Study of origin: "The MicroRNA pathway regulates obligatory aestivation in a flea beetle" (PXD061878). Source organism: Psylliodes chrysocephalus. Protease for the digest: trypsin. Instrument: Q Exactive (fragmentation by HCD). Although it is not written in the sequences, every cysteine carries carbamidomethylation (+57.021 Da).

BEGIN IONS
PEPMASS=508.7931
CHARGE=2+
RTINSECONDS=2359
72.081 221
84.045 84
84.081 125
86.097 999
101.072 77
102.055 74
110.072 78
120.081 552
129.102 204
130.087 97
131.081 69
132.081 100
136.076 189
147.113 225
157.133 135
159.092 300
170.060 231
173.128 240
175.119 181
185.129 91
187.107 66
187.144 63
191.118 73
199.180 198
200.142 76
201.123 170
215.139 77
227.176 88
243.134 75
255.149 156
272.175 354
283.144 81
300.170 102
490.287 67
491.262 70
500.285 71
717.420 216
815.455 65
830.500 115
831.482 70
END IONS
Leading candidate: WLVQTLEK
How sure: very strong, 99%
Formula: C48H77N11O13 | Theoretical neutral mass: 1015.5702 Da | Mass error: +1.4 ppm | Bonds covered: 4 of 7 | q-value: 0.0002 | Source protein: Sphingomyelin phosphodiesterase (PSYICH_LOCUS5719, A0A9P0GCY2) | Residues: 382-389 | Order not fixed by the main ion series: V3-Q4, T5-E7
Assignments: 86.097: imm L/I, 272.175: a2, 159.092: imm W, 147.113: y1, 72.081: imm V, 717.420: y6, 129.102: y1-H2O, 84.081: imm K-NH3, 830.500: y7, 300.170: b2, 130.087: y1-NH3, 84.045: imm E-H2O, 215.139: int(TL), 101.072: imm Q, 243.134: int(LE), 102.055: imm E, 490.287: y4, 187.144: int(TL-CO)